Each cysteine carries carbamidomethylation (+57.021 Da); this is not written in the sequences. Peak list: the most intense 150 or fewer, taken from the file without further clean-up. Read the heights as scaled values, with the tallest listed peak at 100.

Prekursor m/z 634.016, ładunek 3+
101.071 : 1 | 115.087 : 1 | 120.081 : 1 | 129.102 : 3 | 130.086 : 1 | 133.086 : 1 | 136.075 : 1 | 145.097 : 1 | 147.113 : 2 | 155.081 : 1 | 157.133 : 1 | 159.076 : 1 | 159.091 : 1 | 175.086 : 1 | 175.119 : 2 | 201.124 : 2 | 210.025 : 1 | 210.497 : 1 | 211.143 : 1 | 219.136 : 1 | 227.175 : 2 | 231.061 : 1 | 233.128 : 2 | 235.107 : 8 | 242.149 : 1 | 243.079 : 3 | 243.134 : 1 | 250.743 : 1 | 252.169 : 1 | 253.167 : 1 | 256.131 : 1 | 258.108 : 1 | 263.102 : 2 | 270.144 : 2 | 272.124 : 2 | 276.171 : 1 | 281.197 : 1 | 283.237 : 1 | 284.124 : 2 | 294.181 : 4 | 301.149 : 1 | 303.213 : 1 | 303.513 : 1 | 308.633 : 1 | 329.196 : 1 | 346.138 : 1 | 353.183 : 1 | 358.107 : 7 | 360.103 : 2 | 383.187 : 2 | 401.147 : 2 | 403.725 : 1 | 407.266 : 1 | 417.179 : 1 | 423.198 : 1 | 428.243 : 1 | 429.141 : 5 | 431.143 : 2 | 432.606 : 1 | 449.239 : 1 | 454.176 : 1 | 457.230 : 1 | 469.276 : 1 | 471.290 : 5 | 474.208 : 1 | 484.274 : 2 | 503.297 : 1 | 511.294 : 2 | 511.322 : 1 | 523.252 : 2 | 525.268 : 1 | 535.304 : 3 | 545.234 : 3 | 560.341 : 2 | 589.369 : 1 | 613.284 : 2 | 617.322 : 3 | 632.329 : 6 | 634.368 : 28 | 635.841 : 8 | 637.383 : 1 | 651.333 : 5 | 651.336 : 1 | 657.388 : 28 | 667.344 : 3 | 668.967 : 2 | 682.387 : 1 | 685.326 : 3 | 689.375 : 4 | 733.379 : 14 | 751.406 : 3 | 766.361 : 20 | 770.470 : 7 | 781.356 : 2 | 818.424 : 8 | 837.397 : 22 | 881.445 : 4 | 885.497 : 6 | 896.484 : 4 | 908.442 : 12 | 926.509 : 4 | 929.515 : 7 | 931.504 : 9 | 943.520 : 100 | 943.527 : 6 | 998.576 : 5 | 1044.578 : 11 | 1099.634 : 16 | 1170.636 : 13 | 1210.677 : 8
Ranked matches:
#1 ITSSLLDNLPITEAEKR | 90%
Mods: none | Bonds covered: 7 of 16 | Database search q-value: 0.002 | Organism: Chlamydomonas reinhardtii | Neutral mass: 1899.026 Da | Order not shown by the fragments: I1-D7, N8-L9, P10-I11, A14-E15
Marked peaks: 175.119 [y1], 303.213 [y2], 503.297 [y4], 632.329 [y5], 733.379 [y6], 943.520 [y8], 1170.636 [y10], 926.509 [y8-NH3], 484.274 [b5-H2O]
Likely co-fragmented peptide: DFTAQIQTLDIPGEVKK (3+), giving 147.113 [y1], 263.102 [b2], 560.341 [y5], 657.388 [y6], 770.470 [y7], 885.497 [y8], 1099.634 [y10]

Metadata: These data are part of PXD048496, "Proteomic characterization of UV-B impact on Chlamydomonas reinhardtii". Origin (species): Chlamydomonas reinhardtii. Conditions of this sample: material: cells, membrane-enriched pellet; treatment: control (UV-B blocked); time: 16 h; medium: High Salt Medium. Cleavage enzyme: trypsin. Analysis was carried out on Q Exactive HF.